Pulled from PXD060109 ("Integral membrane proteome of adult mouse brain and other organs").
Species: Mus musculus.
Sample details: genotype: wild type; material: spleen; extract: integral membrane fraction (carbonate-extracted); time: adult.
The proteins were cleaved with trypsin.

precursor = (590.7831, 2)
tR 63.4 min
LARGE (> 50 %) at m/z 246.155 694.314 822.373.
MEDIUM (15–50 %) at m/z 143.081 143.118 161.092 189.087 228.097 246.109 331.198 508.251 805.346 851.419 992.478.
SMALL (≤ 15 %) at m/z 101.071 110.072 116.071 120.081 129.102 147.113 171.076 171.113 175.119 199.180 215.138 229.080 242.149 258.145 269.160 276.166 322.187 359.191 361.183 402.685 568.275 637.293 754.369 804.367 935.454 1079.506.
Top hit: TSGLQGEFDAR, very strong, 99%
Mods: none | Formula: C49H77N15O19 | Theoretical neutral mass: 1179.5520 Da | Explained intensity: 86% | Cleavages seen: 10 of 10 | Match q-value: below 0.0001 | Source protein: Endoplasmic reticulum metallopeptidase 1 (Ermp1, Q3UVK0) | Position in protein: 94-104 | Organism: Mus musculus
Peaks accounted for: 101.071 -> imm. Q | 120.081 -> imm. F | 143.118 -> int(GL-28) | 161.092 -> a2 | 171.076 -> b2-18 | 171.113 -> int(GL) | 175.119 -> y1 | 189.087 -> b2 | 228.097 -> b3-18 | 242.149 -> int(LQ) | 246.109 -> b3 | 246.155 -> y2 | 258.145 -> int(SGL) | 331.198 -> a4 | 359.191 -> b4 | 361.183 -> y3 | 402.685 -> y7-18(2+) | 508.251 -> y4 | 637.293 -> y5 | 694.314 -> y6 | 804.367 -> y7-18 | 805.346 -> y7-17 | 822.373 -> y7 | 935.454 -> y8 | 992.478 -> y9 | 1079.506 -> y10